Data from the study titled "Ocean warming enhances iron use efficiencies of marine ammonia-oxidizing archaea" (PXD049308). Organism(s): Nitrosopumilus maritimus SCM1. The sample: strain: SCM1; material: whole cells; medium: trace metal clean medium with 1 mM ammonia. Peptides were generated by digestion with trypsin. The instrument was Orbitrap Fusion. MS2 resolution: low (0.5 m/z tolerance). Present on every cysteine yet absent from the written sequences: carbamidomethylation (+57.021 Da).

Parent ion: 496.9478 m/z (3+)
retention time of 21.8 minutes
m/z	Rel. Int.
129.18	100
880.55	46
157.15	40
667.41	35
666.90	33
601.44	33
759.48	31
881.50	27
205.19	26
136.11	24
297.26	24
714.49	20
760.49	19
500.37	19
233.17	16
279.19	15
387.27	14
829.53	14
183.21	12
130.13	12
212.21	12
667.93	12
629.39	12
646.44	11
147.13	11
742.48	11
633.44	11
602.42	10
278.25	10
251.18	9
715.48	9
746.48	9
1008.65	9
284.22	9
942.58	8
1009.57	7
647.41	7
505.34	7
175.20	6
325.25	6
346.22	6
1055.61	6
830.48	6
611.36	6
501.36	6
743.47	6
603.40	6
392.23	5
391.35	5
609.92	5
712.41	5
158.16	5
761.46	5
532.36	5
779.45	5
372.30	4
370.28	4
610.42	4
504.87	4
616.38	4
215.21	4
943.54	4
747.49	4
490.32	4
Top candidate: GVGGPIKPASAYLMK
Match probability: 0.99
Formula: C68H113N17O18S; Mass error: +3.1 ppm; Backbone bonds with an ion: 9 of 14; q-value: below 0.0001; Source protein: Myo-inositol-1-phosphate synthase (Nmar_0649, A9A3B6); Residues: 328-342; Organism: Nitrosopumilus maritimus
Interpreted peaks: 129.18 -> a2 or y1-H2O, 136.11 -> imm(Y), 147.13 -> y1, 157.15 -> b2, 278.25 -> y2, 391.35 -> y3, 392.23 -> y7^2, 504.87 -> y9^2, 609.92 -> y11^2, 629.39 -> y12-H2O^2, 666.90 -> y13^2, 712.41 -> y6, 759.48 -> b9-H2O, 760.49 -> b9-H2O M+1, 880.55 -> y8, 881.50 -> y8 M+1, 1008.65 -> y9